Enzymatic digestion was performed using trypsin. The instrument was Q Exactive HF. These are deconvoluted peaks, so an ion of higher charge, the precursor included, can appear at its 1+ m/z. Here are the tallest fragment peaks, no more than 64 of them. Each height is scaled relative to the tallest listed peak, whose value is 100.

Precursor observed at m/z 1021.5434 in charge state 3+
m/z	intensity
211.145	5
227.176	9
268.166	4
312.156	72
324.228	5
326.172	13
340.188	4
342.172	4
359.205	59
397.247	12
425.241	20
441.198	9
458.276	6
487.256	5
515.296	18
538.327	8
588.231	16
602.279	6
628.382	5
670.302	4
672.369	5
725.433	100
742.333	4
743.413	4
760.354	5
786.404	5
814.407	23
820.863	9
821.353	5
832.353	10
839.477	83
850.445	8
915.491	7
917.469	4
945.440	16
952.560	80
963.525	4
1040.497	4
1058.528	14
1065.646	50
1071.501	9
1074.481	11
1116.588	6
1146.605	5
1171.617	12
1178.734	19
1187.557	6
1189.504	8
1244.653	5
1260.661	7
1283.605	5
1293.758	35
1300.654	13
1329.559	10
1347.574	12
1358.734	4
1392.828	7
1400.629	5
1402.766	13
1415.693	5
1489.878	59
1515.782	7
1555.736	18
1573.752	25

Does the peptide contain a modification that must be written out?
Yep: oxidation on M7.

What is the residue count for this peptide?
Residue count: 28.

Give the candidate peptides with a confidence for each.
ILPVEDM[+15.9949]PFLEDGTPVDIILNPLGVPSR (0.99)

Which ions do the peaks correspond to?
359.205 is y3, 458.276 is y4, 515.296 is y5, 628.382 is y6, 725.433 is y7, 839.477 is y8, 952.560 is y9, 1065.646 is y10, 1178.734 is y11, 1293.758 is y12, 1392.828 is y13, 1489.878 is y14, 227.176 is b2, 324.228 is b3, 814.407 is b7, 1058.528 is b9, 1171.617 is b10, 1300.654 is b11, 1415.693 is b12, 1573.752 is b14, 1555.736 is b14-H2O, 786.404 is a7, 211.145 is int(LP), 268.166 is int(PLG), 312.156 is int(PVD), 326.172 is int(PVE), 425.241 is int(PVDI), 441.198 is int(PVED), 487.256 is int(PFLE), 538.327 is int(PVDII), 588.231 is int(PVEDM[+15.9949])

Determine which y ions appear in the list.
y3, y4, y5, y6, y7, y8, y9, y10, y11, y12, y13 and y14.